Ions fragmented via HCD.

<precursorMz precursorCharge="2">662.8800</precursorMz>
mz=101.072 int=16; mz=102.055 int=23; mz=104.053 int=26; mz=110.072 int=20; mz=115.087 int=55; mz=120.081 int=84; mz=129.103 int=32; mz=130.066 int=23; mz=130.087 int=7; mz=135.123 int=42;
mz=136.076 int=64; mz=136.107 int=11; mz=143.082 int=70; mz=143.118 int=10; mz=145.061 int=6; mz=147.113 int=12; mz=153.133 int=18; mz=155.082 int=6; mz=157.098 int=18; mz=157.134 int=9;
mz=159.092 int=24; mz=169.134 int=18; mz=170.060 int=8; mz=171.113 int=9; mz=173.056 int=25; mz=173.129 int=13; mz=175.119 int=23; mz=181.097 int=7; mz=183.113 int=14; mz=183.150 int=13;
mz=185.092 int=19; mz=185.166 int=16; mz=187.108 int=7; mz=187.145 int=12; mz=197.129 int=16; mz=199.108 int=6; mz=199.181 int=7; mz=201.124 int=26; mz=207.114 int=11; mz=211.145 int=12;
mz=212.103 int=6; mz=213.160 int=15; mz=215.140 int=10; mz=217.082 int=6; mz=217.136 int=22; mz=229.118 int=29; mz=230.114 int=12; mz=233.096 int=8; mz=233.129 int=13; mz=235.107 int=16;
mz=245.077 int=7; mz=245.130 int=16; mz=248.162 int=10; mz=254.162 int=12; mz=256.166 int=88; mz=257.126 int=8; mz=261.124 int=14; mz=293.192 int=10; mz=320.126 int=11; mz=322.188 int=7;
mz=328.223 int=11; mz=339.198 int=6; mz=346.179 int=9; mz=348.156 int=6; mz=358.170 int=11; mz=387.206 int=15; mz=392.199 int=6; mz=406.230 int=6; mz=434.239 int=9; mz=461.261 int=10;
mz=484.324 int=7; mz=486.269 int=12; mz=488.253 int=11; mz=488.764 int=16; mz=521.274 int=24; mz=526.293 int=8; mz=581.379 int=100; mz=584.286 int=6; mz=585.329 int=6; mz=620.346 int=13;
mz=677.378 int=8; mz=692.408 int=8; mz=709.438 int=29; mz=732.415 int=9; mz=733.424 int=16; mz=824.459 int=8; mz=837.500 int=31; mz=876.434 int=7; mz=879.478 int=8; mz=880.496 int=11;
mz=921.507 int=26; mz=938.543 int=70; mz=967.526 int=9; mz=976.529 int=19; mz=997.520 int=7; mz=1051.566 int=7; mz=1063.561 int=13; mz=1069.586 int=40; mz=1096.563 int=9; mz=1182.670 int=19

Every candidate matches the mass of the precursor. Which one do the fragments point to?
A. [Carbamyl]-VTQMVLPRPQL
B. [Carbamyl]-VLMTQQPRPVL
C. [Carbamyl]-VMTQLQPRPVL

Best fit: B
How many b and y ions match? 2 for A, 13 for B and 7 for C.

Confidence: 0.90
Fragment annotation:
581.379: y5
256.166: b2
938.543: y8
143.082: b1
115.087: a1
1069.586: y9
837.500: y7
709.438: y6
104.053: immonium M
1182.670: y10
101.072: immonium Q
387.206: b3
213.160: y2-H2O
328.223: y3
358.170: int(TQQ)
488.253: b4
461.261: y8-NH3++
346.179: int(LMT)
692.408: y6-NH3
526.293: y9-H2O++
1051.566: y9-H2O
484.324: y4
997.520: b8